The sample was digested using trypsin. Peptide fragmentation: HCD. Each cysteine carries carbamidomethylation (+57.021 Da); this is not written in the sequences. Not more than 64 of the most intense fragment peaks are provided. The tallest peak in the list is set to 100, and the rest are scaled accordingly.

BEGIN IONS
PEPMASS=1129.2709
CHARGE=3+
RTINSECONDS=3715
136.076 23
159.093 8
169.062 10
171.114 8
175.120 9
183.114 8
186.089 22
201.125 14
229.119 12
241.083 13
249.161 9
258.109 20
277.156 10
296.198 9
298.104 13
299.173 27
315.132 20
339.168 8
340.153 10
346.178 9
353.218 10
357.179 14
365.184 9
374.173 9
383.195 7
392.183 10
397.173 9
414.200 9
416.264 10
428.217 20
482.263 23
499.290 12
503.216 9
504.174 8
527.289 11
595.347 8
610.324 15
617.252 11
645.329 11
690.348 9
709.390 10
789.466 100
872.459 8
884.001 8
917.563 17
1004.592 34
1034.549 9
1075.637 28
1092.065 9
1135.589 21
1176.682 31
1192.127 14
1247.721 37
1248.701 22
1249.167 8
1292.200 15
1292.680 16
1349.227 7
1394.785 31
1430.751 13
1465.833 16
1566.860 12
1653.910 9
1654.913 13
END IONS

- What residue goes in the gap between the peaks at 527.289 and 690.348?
  The gap amounts to 163.059; the matching residue is tyrosine (Y) at residue mass 163.063.

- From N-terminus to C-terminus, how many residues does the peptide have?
  Peptide length = 30 residues.

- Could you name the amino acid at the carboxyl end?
  Arginine (R)

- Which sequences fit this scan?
  LGQEVYLSLLSDWDLSTAFATASKPYLQLR
How sure: 0.99
Could also be: none in contention

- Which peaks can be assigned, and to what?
  175.120 is y1, 416.264 is y3, 789.466 is y6, 917.563 is y7, 1004.592 is y8, 1075.637 is y9, 1176.682 is y10, 1247.721 is y11, 1394.785 is y12, 1465.833 is y13, 1566.860 is y14, 1653.910 is y15, 884.001 is y16++, 1034.549 is y18++, 1092.065 is y19++, 1135.589 is y20++, 1192.127 is y21++, 1292.200 is y23++, 171.114 is b2, 299.173 is b3, 428.217 is b4, 527.289 is b5, 690.348 is b6, 872.459 is b8-H2O, 499.290 is a5, 183.114 is int LS-H2O, 186.089 is int GQ, 201.125 is int LS, 229.119 is int EV, 249.161 is int YL-CO, 258.109 is int QE, 277.156 is int YL, 315.132 is int GQE, 339.168 is int QEV-H2O, 357.179 is int QEV, 374.173 is int EVY-H2O, 392.183 is int EVY, 414.200 is int GQEV, 504.174 is int SDWD, 136.076 is immonium Y, 159.093 is immonium W, 1654.913 is y15 13C

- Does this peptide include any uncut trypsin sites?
  There are none.

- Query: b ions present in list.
  b2, b3, b4, b5 and b6.